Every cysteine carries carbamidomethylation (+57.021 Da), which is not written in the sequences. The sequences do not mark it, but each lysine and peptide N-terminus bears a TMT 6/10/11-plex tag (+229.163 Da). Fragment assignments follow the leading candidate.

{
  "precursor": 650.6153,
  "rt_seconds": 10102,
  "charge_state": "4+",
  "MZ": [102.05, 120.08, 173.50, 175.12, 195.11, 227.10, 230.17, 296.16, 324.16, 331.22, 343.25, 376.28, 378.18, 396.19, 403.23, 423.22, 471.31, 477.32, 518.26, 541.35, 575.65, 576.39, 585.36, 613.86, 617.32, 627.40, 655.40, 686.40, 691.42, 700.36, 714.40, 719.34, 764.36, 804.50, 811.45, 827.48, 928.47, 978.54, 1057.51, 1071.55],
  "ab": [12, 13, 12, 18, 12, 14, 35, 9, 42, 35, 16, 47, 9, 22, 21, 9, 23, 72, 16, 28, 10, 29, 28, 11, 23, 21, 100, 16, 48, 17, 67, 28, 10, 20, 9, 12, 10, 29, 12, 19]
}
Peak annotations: 376.28: y1; 477.32: y2; 576.39: y3; 691.42: y4; 804.50: y5; 613.86: y9++; 714.40: y11++; 811.45: y13++; 331.22: b1; 541.35: b3; 655.40: b4; 978.54: b7; 627.40: a4; 195.11: int(PP); 227.10: int(PE); 324.16: int(PPE); 396.19: int(PPSN); 423.22: int(PPEV); 102.05: Imm-E; 230.17: tag ion
Peptide: TPLNPPEPPSNPPEVLDVTK
Certainty: 99%
Modified residues: only the fixed ones; Molecular formula: C112[13C]8H193N25[15N]2O36; Theoretical neutral mass: 2598.4311 Da; Precursor error: +0.4 ppm; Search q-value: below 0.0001; Residues the ladder does not order: P2-L3, P5-E7, S10-N11, P12-V15
Probably co-isolated: LQNEIEDLM(ox)VDVER/3 at m/z 650.00, with 175.12: y1; 403.23: y3; 471.31: b2; 518.26: y4; 585.36: b3; 617.32: y5; 764.36: y6; 827.48: b5; 1071.55: b7

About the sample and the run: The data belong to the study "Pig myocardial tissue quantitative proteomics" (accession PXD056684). Biological source: Sus scrofa domesticus. The protease used was trypsin. Fragment spectra were generated by HCD and measured on Orbitrap Fusion.